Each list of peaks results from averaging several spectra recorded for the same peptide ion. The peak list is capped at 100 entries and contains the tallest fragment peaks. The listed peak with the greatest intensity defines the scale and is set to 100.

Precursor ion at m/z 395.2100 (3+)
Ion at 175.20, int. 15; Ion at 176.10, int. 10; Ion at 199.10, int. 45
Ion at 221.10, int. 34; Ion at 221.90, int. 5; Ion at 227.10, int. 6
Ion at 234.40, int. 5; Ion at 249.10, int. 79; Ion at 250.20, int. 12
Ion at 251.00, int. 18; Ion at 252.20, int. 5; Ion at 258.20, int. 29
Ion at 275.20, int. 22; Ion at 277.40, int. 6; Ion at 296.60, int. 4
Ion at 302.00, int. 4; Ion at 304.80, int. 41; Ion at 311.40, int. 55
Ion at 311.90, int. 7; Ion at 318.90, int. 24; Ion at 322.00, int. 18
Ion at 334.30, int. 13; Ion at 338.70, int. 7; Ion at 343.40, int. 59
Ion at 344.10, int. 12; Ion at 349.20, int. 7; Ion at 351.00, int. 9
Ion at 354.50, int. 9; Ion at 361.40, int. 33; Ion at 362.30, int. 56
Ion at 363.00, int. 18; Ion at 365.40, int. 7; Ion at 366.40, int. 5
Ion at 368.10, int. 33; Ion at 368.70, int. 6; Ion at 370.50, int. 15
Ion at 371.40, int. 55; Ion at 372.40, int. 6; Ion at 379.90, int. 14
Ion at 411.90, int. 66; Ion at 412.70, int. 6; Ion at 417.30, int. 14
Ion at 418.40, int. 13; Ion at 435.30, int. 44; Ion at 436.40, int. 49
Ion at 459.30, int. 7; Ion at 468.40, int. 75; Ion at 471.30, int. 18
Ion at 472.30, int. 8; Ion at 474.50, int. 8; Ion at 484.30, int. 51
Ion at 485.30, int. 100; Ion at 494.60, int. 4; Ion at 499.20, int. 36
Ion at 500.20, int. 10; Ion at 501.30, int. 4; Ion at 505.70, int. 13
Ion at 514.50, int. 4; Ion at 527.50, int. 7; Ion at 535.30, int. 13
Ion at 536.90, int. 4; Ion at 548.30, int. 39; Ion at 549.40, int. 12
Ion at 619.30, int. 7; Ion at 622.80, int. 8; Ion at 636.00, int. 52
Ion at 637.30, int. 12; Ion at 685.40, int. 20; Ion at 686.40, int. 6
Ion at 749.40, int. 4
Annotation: y_1 +R (175.20); y_3 +IM(ox) (435.30); y_4 +L (548.30); y_5 +H (685.40); y_5 2+ (343.40); y_6 2+ +H (411.90); y_7 2+ +I (468.40); y_8 2+ +H (536.90); b_2 +Q(pyro)H (249.10); b_3 +I (362.30); b_4 +H (499.20); b_5 2+ +H (318.90); b_6 +L (749.40); b_3-H2O (344.10); b_5-NH3 (619.30); a_2 (221.10); b_4 13C (500.20); y_4 13C (549.40); y_5 13C (686.40)
Match: Q(pyro)HIHHLIM(ox)R, 99%
Modifications: cyclisation to pyroglutamate on Q1 and oxidation on M8
Calculated monoisotopic mass: 1182.6080 Da
Residues whose order the peaks leave open: I7-M8

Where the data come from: Sampled organism(s): Escherichia coli. The fragmentation method was CID. Expect fragment mass errors of up to 0.5 m/z.